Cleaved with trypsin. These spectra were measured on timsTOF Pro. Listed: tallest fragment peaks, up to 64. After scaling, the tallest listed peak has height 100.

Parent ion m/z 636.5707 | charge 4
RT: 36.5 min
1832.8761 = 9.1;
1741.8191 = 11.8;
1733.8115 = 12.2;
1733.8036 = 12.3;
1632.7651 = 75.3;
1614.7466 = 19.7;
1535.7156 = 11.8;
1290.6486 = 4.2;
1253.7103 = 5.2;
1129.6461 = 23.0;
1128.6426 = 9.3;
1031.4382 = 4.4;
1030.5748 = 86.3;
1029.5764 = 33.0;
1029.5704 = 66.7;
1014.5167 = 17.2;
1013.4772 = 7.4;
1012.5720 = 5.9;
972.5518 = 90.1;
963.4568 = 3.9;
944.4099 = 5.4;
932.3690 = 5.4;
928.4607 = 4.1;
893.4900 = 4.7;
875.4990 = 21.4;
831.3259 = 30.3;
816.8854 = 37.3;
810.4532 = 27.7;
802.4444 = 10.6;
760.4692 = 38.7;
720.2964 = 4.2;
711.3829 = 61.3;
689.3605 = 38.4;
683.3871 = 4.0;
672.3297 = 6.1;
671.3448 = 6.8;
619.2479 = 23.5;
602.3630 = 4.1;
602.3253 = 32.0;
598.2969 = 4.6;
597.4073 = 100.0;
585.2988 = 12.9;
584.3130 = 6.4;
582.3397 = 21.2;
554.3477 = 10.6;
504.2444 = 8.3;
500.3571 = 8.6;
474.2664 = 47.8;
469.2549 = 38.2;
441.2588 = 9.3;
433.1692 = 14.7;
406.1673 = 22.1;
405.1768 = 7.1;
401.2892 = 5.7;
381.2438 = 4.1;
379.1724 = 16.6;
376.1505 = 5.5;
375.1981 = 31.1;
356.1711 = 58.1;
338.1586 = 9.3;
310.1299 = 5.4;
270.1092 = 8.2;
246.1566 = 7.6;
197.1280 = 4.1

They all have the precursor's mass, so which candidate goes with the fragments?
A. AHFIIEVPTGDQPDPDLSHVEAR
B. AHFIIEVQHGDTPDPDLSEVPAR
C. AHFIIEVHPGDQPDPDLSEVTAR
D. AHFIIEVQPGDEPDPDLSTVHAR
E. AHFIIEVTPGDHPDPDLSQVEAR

AHFIIEVTPGDHPDPDLSQVEAR, choice E. Compare the matched b and y ions: 11 for A, 9 for B, 9 for C, 8 for D and 18 for E.

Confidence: near certain
What each peak is:
246.1566,y2
270.1092,internal-PGD
338.1586,b3-H2O
356.1711,b3
375.1981,y3
441.2588,a4
469.2549,b4
474.2664,y4
554.3477,a5
582.3397,b5
584.3130,y5-H2O
585.2988,y5-NH3
602.3253,y5
619.2479,internal-PGDHPD
671.3448,y6-H2O
672.3297,y6-NH3
683.3871,a6
689.3605,y6
711.3829,b6
802.4444,y7
810.4532,b7
816.8854,y15++
893.4900,b8-H2O
1014.5167,y9
1535.7156,y14
1614.7466,y15-H2O
1632.7651,y15
1733.8115,y16
1741.8191,b16
1832.8761,y17
Further peaks fit a co-eluting peptide: AAVGPDYPVIIR (2+), giving y3 401.2892, y4 500.3571, y5 597.4073, y6 760.4692, y7 875.4990, y8 972.5518, y9 1029.5764, y10 1128.6426